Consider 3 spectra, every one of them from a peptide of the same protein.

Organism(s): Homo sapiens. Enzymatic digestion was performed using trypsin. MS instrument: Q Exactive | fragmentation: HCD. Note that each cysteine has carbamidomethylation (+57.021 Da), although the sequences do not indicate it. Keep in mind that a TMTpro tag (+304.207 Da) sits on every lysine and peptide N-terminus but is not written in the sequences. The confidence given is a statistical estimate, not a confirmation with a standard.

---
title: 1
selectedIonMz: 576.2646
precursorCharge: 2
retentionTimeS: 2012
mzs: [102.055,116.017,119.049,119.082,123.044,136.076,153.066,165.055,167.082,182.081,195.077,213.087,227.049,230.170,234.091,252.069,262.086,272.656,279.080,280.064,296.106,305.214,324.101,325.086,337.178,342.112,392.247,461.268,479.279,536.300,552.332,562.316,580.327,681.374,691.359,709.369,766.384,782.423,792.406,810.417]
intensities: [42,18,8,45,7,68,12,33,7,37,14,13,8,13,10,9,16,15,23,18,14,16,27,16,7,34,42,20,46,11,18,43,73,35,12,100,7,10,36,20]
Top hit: SSTETCY
Reliability: 99%
Peak assignments: 709.369 b4, 580.327 b3, 136.076 imm(Y), 479.279 b2, 562.316 b3-H2O, 102.055 imm(E), 392.247 b1, 182.081 y1, 792.406 b5-H2O, 681.374 a4, 342.112 y2, 324.101 y2-H2O, 461.268 b2-H2O, 810.417 b5, 552.332 a3, 262.086 TC internal, 305.214 cleaved tag, 691.359 b4-H2O, 782.423 a5, 234.091 TC-CO internal

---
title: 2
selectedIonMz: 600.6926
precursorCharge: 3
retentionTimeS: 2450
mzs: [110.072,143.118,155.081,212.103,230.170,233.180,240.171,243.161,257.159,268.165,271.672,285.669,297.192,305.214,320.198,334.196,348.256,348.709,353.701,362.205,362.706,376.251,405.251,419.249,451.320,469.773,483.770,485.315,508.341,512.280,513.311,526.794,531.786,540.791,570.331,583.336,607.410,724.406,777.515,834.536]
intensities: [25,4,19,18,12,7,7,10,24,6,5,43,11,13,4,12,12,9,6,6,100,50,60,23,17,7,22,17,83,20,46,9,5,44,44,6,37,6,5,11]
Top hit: AHGPGLEGGLVGK
Reliability: 99%
Peak assignments: 362.706 b5^2+, 508.341 y2, 376.251 b1, 513.311 b2, 570.331 b3, 540.791 b9^2+, 285.669 b3^2+, 607.410 y3, 110.072 imm(H), 257.159 b2^2+, 419.249 b6^2+, 483.770 b7^2+, 512.280 b8^2+, 155.081 GP internal, 212.103 GPG internal, 485.315 a2, 451.320 y1, 305.214 cleaved tag, 348.256 a1, 334.196 b4^2+, 834.536 y6, 724.406 b5, 353.701 b5-H2O^2+, 268.165 PGL internal, 531.786 b9-H2O^2+, 777.515 y5

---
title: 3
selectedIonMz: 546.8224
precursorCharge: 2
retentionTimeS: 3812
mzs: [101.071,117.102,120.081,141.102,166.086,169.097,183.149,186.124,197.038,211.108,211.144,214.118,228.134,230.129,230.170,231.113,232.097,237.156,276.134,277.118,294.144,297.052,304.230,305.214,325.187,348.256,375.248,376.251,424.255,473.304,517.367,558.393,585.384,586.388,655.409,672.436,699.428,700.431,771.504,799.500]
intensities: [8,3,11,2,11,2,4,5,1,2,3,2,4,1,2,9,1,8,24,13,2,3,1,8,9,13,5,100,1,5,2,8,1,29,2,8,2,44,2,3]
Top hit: APLNVQF
Reliability: 99%
Peak assignments: 376.251 b1, 700.431 b4, 586.388 b3, 276.134 y2-H2O, 277.118 y2-NH3, 348.256 a1, 166.086 y1, 120.081 imm(F), 325.187 PLN internal, 101.071 imm(Q), 558.393 a3, 305.214 cleaved tag, 672.436 a4, 186.124 NV-CO internal, 473.304 b2, 228.134 LN internal, 183.149 PL-CO internal, 211.144 PL internal, 799.500 b5, 294.144 y2, 214.118 NV internal, 771.504 a5, 424.255 PLNV internal

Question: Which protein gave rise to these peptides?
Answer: Filamin-B (FLNB, O75369).